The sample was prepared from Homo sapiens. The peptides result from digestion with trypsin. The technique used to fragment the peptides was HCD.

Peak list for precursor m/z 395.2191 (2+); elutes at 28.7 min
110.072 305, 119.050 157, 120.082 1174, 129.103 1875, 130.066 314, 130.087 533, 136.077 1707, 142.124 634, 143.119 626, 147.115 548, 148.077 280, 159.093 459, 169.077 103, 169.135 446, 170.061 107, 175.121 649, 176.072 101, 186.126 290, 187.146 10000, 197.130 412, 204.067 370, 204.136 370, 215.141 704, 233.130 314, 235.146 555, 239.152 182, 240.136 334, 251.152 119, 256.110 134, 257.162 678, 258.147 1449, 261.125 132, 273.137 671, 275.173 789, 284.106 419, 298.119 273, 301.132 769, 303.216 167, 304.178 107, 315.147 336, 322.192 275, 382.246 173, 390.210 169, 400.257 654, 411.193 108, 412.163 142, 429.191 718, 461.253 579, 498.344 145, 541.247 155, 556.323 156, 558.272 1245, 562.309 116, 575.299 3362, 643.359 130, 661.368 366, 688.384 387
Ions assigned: 147.115 (y1) | 275.173 (y2) | 461.253 (y3) | 575.299 (y4) | 688.384 (y5) | 215.141 (b2) | 129.103 (y1-18) | 130.087 (y1-17) | 257.162 (y2-18) | 258.147 (y2-17) | 558.272 (y4-17) | 197.130 (b2-18) | 187.146 (a2) | 273.137 (int(NW-28)) | 301.132 (int(NW)) | 315.147 (int(WQ)) | 429.191 (int(NWQ)) | 159.093 (immonium W)
Matches: {"TINWQK": 0.99}
Modified residues: none | Molecular formula: C36H56N10O10 | Calculated mass: 788.4181 Da | Precursor mass error: +7.0 ppm | Matched intensity: 66% | Bond coverage: 5 of 5 | Source protein: E3 ubiquitin-protein ligase UBR4 (UBR4, Q5T4S7) | Position in protein: 3287-3292 | Species: Homo sapiens | Neutral mass: 788.424 Da | Order not fixed by the main ion series: none